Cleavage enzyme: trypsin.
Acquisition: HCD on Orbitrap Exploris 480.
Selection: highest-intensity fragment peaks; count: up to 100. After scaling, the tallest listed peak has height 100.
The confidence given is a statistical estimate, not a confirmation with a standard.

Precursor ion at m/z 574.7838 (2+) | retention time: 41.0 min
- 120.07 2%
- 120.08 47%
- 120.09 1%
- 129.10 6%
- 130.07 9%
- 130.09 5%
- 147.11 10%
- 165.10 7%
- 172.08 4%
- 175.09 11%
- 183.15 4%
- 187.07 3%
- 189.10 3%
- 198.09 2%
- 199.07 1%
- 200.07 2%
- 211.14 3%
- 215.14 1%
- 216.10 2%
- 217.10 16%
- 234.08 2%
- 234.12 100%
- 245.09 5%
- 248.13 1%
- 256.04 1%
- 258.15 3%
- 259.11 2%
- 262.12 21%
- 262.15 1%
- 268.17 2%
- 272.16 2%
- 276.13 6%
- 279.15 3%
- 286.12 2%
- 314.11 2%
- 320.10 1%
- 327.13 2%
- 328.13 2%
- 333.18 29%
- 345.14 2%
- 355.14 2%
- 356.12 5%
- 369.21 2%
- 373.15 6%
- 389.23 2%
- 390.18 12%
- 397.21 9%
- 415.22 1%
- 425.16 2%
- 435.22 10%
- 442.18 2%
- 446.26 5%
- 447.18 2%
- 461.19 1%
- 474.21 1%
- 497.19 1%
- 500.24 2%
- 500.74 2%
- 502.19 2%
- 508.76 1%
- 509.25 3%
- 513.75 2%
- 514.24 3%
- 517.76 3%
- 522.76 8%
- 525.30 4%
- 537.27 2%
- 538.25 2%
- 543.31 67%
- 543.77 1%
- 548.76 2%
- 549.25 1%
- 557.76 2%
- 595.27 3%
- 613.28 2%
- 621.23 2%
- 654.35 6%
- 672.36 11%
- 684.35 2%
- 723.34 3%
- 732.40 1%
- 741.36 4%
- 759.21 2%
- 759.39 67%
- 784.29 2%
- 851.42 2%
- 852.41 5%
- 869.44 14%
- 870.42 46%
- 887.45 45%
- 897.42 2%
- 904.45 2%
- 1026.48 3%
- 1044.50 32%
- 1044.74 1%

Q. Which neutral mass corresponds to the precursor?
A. The calculation (m/z − 1.00728) × 2 returns 1147.553 Da.

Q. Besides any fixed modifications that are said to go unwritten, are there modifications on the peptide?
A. None.

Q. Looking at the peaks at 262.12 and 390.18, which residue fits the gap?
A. Observed 128.06, residue mass 128.06, matched to glutamine (Q).

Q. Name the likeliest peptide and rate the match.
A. NFQSEPIGEK (prob. 0.99)

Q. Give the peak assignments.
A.
* 147.11 = y1 +K
* 333.18 = y3 +GE
* 446.26 = y4 +I
* 543.31 = y5 +P
* 272.16 = y5++
* 672.36 = y6 +E
* 759.39 = y7 +S
* 887.45 = y8 +Q
* 517.76 = y9++ +F
* 262.12 = b2 +NF
* 390.18 = b3 +Q
* 129.10 = y1-H2O
* 130.09 = y1-NH3
* 258.15 = y2-H2O
* 525.30 = y5-H2O
* 654.35 = y6-H2O
* 869.44 = y8-H2O
* 870.42 = y8-NH3
* 435.22 = y8-H2O++
* 508.76 = y9-H2O++
* 509.25 = y9-NH3++
* 245.09 = b2-NH3
* 373.15 = b3-NH3
* 234.12 = a2
* 183.15 = int PI-CO
* 187.07 = int GE
* 211.14 = int PI
* 268.17 = int PIG
* 327.13 = int QSE-H2O
* 345.14 = int QSE
* 397.21 = int EPIG
* 120.08 = imm. F

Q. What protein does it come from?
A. Barrier-to-autointegration factor-like protein (RvY_14536-1, A0A1D1VYY7, Ramazzottius varieornatus), residues 11 to 20.